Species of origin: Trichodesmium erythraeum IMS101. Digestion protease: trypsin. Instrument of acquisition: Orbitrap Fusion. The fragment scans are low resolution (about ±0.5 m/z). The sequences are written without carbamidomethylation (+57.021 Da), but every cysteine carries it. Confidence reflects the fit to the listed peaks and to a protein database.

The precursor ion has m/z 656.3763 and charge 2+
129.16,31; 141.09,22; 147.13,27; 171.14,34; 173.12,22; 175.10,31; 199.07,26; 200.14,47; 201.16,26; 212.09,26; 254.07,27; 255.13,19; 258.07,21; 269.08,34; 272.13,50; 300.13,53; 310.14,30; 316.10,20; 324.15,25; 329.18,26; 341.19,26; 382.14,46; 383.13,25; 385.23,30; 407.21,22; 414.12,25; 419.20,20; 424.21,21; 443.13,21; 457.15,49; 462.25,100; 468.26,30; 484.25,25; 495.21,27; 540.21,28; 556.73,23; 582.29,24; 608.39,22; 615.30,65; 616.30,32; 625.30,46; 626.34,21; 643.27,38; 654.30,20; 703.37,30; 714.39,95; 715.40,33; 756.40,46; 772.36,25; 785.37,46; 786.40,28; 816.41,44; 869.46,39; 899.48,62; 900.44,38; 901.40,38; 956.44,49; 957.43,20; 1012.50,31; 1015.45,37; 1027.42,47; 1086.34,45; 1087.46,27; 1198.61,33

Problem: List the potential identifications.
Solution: IGELNAVMVIPR
How sure: 0.99
Not ruled out: none found

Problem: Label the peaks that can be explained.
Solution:
m/z 171.14: b2
m/z 175.10: y1
m/z 254.07: y2-H2O
m/z 272.13: y2 or a3
m/z 300.13: b3
m/z 385.23: y3
m/z 484.25: y4
m/z 615.30: y5
m/z 616.30: y5+i
m/z 714.39: y6
m/z 715.40: y6+i
m/z 785.37: y7
m/z 786.40: y7+i
m/z 899.48: y8
m/z 900.44: y8+i
m/z 1012.50: y9
m/z 1198.61: y11

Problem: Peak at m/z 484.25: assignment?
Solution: m/z 484.25 corresponds to y4, i.e. the last 4 residues (VIPR), charge 1+.

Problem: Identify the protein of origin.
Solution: Microcompartments protein (Tery_3846, Q10XY6), residues 191 to 202.

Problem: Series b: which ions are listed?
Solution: b2 and b3.

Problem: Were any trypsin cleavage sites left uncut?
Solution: None were missed.